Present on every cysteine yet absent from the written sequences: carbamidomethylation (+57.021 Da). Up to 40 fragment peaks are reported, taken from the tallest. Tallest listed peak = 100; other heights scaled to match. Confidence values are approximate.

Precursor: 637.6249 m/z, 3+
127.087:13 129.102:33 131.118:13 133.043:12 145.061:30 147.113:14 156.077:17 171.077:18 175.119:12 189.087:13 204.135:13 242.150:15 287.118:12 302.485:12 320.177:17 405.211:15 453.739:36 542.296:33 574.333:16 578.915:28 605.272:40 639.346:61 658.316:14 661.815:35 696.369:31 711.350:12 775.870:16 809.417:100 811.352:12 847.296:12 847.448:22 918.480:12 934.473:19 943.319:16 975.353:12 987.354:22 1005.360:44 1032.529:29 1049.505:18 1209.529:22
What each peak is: y1 at 147.11; y5 at 574.33; y7 at 847.45; y8 at 934.47; y9 at 1049.51; y10 at 1209.53; y10^2 at 605.27; y11^2 at 661.82; y12^2 at 711.35; y13^2 at 775.87; b2 at 145.06; y1-H2O at 129.10; Imm-C(cam) at 133.04
Likeliest peptide: SGSEEVLCDSCIGNKQK [confident, 99%]
Mods: only the fixed ones
Molecular formula: C75H127N23O31S2
Calculated mass: 1909.8510 Da
Error: +1.0 ppm
Intensity explained: 31%
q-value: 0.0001
Organism: Homo sapiens

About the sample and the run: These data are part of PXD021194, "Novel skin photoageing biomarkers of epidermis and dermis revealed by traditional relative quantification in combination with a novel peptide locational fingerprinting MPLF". In terms of species, the sample is from Homo sapiens. Digestion: trypsin. Source instrument: Q Exactive.